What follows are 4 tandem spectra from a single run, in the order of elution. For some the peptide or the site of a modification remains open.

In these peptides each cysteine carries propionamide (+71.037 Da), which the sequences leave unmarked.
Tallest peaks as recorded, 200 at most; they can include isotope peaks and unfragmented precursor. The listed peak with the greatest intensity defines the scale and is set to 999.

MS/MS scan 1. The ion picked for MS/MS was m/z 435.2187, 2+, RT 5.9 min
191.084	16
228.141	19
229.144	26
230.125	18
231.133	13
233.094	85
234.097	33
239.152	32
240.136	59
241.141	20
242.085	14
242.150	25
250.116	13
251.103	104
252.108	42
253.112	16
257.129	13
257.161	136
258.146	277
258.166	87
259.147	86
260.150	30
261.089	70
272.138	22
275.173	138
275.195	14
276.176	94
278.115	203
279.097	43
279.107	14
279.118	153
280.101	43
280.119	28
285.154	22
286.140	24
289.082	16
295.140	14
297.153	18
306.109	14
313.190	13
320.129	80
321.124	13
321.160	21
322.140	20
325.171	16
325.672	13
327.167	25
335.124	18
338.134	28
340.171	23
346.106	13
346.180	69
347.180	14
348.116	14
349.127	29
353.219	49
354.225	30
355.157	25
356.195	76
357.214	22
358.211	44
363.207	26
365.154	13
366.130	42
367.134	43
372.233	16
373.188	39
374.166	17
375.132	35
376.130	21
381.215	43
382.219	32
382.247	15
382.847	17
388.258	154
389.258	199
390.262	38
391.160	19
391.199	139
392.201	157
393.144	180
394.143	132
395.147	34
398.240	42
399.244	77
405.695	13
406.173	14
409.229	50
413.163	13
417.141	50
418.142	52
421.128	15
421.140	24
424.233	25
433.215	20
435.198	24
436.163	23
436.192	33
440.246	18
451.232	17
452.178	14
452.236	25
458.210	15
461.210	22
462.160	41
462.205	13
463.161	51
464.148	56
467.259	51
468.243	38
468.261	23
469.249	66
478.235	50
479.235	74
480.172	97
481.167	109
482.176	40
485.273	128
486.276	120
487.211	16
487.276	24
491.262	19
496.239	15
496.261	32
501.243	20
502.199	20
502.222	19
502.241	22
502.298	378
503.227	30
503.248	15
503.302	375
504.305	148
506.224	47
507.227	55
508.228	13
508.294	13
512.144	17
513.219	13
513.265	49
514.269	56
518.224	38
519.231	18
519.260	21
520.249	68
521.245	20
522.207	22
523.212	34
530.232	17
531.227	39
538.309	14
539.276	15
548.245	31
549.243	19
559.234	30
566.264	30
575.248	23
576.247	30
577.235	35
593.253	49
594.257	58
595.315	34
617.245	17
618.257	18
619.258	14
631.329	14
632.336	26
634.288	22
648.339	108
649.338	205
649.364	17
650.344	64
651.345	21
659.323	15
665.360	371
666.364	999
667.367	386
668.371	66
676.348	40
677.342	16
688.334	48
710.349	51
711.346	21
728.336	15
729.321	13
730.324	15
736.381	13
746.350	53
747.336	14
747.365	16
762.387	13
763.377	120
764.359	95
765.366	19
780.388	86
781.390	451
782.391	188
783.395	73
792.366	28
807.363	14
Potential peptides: no reliable match

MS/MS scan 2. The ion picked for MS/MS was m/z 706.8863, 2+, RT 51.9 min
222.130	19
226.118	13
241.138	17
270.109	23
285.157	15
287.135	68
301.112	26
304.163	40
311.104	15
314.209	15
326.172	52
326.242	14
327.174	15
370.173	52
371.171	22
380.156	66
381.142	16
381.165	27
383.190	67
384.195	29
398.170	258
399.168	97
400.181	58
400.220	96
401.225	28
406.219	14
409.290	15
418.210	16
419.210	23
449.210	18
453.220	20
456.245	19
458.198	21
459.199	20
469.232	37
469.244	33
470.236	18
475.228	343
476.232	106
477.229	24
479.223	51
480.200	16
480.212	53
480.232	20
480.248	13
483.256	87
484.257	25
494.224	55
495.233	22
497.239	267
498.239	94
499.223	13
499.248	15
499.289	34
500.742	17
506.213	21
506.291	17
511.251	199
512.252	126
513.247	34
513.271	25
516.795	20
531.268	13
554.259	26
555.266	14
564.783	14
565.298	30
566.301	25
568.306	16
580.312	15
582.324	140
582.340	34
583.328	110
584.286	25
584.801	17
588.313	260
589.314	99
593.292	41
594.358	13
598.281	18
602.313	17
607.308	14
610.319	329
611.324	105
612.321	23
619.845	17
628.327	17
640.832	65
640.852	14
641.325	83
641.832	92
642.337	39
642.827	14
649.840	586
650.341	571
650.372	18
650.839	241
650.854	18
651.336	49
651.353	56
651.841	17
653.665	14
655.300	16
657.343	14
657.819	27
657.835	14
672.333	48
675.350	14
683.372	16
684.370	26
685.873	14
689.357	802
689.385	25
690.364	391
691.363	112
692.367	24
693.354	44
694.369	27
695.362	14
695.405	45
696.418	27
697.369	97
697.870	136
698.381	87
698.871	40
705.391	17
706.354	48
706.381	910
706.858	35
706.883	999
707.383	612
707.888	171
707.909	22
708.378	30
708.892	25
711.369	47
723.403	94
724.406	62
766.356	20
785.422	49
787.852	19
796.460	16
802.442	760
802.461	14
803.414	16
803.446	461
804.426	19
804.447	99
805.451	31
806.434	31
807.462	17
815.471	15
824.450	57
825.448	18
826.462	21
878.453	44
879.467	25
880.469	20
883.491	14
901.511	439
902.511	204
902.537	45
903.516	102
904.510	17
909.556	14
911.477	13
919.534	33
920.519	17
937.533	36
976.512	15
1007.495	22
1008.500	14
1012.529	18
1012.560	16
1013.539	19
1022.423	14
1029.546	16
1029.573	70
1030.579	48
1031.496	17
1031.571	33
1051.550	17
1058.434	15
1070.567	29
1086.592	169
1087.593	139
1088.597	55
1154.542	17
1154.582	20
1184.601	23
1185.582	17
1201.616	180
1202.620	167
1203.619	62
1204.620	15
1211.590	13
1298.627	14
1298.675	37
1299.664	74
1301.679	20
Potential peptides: no peptide assigned

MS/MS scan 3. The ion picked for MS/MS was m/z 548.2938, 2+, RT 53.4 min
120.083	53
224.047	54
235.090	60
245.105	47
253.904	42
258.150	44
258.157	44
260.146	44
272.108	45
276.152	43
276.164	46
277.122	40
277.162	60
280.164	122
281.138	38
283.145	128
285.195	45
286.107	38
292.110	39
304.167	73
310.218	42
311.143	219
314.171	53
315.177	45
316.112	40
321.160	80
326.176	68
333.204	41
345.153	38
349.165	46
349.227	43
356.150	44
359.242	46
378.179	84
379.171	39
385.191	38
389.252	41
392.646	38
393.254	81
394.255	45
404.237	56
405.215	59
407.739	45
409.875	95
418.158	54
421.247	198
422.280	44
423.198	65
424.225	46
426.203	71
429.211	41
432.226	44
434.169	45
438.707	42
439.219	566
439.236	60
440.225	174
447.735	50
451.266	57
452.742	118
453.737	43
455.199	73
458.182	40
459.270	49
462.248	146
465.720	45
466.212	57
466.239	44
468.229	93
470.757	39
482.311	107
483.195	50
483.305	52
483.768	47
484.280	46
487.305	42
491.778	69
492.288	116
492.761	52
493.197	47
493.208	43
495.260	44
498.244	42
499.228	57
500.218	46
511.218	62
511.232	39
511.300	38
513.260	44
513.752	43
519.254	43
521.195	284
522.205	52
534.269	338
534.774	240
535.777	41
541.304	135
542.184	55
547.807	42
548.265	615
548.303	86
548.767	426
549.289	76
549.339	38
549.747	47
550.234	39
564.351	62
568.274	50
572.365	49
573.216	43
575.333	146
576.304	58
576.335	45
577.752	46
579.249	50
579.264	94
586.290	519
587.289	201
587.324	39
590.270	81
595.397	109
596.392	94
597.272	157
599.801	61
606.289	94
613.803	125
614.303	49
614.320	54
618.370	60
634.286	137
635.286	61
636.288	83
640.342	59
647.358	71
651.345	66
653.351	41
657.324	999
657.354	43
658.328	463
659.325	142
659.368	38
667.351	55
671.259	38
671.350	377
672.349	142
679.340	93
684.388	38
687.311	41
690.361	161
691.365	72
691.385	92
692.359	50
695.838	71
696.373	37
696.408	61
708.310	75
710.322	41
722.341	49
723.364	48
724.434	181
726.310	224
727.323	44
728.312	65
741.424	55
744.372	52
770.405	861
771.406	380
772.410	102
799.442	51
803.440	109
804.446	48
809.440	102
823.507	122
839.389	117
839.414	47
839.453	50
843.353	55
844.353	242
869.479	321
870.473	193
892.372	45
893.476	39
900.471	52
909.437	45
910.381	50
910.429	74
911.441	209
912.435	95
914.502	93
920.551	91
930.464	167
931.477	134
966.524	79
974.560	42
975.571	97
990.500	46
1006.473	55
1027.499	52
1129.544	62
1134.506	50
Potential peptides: none found

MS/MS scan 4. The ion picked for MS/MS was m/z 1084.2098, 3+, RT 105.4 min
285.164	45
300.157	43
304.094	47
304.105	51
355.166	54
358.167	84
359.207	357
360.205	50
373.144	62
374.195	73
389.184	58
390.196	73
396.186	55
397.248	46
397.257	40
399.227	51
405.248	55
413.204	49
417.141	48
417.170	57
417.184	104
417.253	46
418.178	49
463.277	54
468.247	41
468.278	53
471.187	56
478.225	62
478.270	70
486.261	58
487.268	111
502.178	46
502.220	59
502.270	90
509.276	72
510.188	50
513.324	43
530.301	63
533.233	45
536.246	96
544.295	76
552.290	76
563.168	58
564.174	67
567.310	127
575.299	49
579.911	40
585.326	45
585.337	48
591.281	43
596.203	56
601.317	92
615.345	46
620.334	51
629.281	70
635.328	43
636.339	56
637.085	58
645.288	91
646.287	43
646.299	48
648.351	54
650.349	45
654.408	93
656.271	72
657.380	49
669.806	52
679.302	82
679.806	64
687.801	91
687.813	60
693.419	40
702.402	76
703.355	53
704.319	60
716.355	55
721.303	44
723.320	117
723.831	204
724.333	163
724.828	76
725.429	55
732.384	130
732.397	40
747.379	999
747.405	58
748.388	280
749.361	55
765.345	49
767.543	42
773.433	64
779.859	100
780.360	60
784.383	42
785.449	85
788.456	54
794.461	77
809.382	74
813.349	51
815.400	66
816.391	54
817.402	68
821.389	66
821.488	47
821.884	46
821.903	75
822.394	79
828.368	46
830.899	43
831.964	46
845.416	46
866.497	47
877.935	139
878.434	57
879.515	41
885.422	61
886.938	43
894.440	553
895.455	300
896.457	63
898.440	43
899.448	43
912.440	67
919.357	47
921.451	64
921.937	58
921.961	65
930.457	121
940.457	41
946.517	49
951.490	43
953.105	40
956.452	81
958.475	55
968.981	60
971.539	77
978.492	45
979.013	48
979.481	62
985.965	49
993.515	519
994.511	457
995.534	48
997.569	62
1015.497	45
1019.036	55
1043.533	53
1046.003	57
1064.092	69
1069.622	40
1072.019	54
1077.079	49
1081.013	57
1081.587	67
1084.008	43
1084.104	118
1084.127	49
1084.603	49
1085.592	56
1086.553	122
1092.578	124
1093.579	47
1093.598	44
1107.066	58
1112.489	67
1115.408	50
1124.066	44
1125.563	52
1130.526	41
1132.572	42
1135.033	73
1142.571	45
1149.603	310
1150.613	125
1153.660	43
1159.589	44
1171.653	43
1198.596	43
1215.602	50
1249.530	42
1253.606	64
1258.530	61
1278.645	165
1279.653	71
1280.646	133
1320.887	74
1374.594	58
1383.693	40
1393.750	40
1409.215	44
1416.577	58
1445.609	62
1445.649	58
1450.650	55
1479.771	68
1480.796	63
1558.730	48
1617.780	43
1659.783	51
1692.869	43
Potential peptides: no confident match

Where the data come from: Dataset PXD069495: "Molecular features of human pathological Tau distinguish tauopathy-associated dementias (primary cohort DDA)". The sample derives from Homo sapiens. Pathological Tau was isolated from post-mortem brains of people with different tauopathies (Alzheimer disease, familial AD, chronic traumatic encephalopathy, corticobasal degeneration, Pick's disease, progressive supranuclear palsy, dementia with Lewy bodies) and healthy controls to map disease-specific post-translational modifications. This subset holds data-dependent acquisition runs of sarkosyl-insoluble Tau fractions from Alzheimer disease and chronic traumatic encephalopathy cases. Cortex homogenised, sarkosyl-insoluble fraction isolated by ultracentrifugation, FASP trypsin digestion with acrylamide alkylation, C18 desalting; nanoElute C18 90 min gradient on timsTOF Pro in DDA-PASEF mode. Experimental condition: material: cerebral cortex; clinical group: Alzheimer disease; extract: sarkosyl-insoluble fraction. Enzyme: trypsin. Spectra from timsTOF Pro.